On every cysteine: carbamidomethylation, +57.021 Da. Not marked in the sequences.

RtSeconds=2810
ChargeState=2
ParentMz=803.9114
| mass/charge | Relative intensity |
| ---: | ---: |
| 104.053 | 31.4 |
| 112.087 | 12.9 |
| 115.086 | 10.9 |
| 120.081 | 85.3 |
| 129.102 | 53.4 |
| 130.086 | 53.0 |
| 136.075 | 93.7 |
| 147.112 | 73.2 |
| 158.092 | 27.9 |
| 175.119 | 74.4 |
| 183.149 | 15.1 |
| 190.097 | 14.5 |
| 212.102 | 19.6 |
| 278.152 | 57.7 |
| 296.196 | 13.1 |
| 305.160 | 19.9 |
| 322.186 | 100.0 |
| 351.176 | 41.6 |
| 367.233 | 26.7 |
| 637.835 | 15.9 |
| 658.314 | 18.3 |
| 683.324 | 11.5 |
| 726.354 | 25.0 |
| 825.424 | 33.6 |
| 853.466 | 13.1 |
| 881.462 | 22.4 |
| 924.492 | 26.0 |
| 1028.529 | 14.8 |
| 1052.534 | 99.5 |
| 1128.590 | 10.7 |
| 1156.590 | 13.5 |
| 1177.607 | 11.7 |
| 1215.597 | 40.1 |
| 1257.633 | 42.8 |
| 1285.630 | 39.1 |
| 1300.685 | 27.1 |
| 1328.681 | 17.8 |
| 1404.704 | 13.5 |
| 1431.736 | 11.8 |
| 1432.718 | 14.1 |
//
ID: [-17.0265]-QGFPNRVVFQEFR (prob. 0.99)
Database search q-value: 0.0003
Protein's organism: Mus musculus
Observed mass: 1605.808 Da
Order taken from the database: Q1-R6
Assigned peaks: immonium R-NH3 = 112.087; immonium F = 120.081; y1-NH3 = 158.092; y1 = 175.119; y2-NH3 = 305.160; y2 = 322.186; y10-NH3 2+ = 637.835; b6 = 683.324; y5 = 726.354; y6 = 825.424; a8 = 853.466; b8 = 881.462; y7 = 924.492; b9 = 1028.529; a10 = 1128.590; b10 = 1156.590; y9-NH3 = 1177.607; a11 = 1257.633; b11 = 1285.630

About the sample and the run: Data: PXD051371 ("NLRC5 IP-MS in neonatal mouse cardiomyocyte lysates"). Source organism: Mus musculus. Digested with trypsin. For these measurements the instrument was Q Exactive HF and fragmentation was done by HCD.